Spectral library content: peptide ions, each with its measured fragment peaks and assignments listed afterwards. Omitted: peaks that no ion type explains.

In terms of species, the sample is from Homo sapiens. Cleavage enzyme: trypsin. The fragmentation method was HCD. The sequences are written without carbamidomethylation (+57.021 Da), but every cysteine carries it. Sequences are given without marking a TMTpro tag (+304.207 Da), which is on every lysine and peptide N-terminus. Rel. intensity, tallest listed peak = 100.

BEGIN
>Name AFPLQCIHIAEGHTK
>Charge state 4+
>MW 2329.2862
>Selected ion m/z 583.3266
110.071	100 <imm H>
523.320	91 <b2>
451.319	48 <y1>
120.080	31 <imm F>
552.366	30 <y2>
733.457	27 <b4>
376.252	24 <b1>
437.260	22 <y9 3+>
598.842	13 <y8 2+>
305.215	13 <intact tag>
636.847	13 <b8 2+ M+1>
1134.623	10 <b7>
411.180	10 <internal-CIH>
636.348	9 <b8 2+>
746.444	9 <y4>
339.201	8 <internal-PLQ>
211.145	8 <internal-PL>
946.533	8 <y6>
322.186	7 <internal-HIA>
1059.611	7 <y7>
END
Estimated confidence: 0.99